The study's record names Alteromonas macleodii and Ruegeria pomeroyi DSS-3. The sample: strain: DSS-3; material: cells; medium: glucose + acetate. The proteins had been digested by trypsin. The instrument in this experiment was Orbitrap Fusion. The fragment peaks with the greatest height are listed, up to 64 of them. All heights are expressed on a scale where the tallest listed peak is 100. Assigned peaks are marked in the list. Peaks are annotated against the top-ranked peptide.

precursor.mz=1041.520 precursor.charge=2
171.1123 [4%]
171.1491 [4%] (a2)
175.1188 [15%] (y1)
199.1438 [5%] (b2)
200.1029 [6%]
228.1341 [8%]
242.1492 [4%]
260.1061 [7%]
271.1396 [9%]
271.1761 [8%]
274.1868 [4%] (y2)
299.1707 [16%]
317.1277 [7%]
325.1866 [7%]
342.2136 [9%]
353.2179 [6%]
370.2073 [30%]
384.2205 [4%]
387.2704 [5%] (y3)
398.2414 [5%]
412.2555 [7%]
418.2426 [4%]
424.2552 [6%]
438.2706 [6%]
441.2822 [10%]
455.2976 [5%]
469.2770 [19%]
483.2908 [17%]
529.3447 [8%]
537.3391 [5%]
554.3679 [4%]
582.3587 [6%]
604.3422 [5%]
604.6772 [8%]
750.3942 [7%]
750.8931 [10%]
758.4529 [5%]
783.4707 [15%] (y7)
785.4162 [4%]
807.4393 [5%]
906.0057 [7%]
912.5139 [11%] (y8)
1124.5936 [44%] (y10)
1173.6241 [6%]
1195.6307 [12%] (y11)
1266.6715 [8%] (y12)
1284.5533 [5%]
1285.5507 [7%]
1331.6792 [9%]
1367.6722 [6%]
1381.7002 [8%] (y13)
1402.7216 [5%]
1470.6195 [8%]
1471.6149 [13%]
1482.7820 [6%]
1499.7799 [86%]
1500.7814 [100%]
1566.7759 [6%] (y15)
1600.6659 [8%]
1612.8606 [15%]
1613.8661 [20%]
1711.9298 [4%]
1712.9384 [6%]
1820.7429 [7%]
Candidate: VVTDTGQDAAPDEPGELLVR (near certain)
Modifications: none
Chemical formula: C88H144N24O34
Calculated monoisotopic mass: 2081.0277 Da
Share of listed intensity explained: 19%
Backbone bonds with an ion: 11 of 19
Protein: AMP-binding protein (SPO1449, Q5LTG5)
Location: 359-378
Taxon: Ruegeria pomeroyi
Order not fixed by the main ion series: T3-T5, G6-Q7, P11-D12, P14-L17
Probable co-eluting peptide: AVGAAVLPAGTGQTELQVTAAR, 2+, precursor 1041.07. Ions: b2 171.11, b3 228.13, b4 299.17, b5 370.21, y4 418.24, b6 469.28, b7 582.36, y7 758.45, y11 1173.62, y14 1402.72, y15 1499.78, y16 1612.86, y17 1711.93